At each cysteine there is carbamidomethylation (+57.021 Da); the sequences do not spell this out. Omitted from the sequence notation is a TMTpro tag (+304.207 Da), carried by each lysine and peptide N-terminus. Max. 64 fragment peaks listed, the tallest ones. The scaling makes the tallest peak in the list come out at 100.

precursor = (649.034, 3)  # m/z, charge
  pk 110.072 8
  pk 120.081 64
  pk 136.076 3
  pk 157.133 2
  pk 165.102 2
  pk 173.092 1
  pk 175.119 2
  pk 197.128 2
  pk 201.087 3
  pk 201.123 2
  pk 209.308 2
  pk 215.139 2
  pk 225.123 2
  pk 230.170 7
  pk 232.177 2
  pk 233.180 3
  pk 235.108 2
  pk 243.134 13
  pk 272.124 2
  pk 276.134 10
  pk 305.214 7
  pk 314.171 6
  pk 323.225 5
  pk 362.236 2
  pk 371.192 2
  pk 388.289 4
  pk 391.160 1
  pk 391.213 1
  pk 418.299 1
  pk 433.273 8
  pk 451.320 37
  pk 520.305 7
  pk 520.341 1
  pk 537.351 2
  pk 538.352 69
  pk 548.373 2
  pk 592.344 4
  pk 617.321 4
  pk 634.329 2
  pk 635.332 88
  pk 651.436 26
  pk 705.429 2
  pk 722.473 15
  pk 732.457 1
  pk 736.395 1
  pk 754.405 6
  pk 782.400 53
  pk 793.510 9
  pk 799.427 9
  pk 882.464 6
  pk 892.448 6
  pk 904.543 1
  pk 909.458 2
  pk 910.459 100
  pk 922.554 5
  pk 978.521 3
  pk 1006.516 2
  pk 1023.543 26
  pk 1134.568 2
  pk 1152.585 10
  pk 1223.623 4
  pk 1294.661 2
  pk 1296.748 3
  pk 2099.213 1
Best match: GASDFQIEAAISK, almost certain, 99%
Molecular formula: C74[13C]14H143N17[15N]4O27
Calculated monoisotopic mass: 1944.0813 Da
Protein: Very long-chain specific acyl-CoA dehydrogenase, mitochondrial (ACADVL, A0A9F2RBI8)
Species: Python bivittatus
Neutral mass: 1944.080 Da
Order taken from the database: none
Annotation:
  pk 110.072 8 ?
  pk 120.081 64 immonium F
  pk 136.076 3 ?
  pk 157.133 2 ?
  pk 165.102 2 ?
  pk 173.092 1 internal EA-28
  pk 175.119 2 ?
  pk 197.128 2 ?
  pk 201.087 3 internal EA
  pk 201.123 2 internal IS
  pk 209.308 2 ?
  pk 215.139 2 internal IE-28
  pk 225.123 2 internal IE-18
  pk 230.170 7 ?
  pk 232.177 2 ?
  pk 233.180 3 ?
  pk 235.108 2 ?
  pk 243.134 13 internal IE
  pk 272.124 2 internal EAA
  pk 276.134 10 internal FQ
  pk 305.214 7 tag ion
  pk 314.171 6 internal IEA
  pk 323.225 5 ?
  pk 362.236 2 b1
  pk 371.192 2 internal QIE
  pk 388.289 4 ?
  pk 391.160 1 internal DFQ
  pk 391.213 1 ?
  pk 418.299 1 ?
  pk 433.273 8 b2
  pk 451.320 37 y1
  pk 520.305 7 b3
  pk 520.341 1 y2-18
  pk 537.351 2 ?
  pk 538.352 69 y2
  pk 548.373 2 ?
  pk 592.344 4 ?
  pk 617.321 4 b4-18
  pk 634.329 2 ?
  pk 635.332 88 b4
  pk 651.436 26 y3
  pk 705.429 2 ?
  pk 722.473 15 y4
  pk 732.457 1 ?
  pk 736.395 1 ?
  pk 754.405 6 a5
  pk 782.400 53 b5
  pk 793.510 9 y5
  pk 799.427 9 ?
  pk 882.464 6 a6
  pk 892.448 6 b6-18
  pk 904.543 1 y6-18
  pk 909.458 2 ?
  pk 910.459 100 b6
  pk 922.554 5 y6
  pk 978.521 3 ?
  pk 1006.516 2 b7-17
  pk 1023.543 26 b7
  pk 1134.568 2 b8-18
  pk 1152.585 10 b8
  pk 1223.623 4 b9
  pk 1294.661 2 b10
  pk 1296.748 3 ?
  pk 2099.213 1 ?

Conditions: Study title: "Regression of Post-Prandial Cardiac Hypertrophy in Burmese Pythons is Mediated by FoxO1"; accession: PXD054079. Taxon: Python bivittatus. Recorded for this sample: material: heart ventricle tissue; mixed: pooled feeding timepoints (TMT multiplex). The peptides come from proteins digested with trypsin. The peptides were measured on Q Exactive HF-X. Fragments with a clear isotope pattern were recalculated as singly charged ions.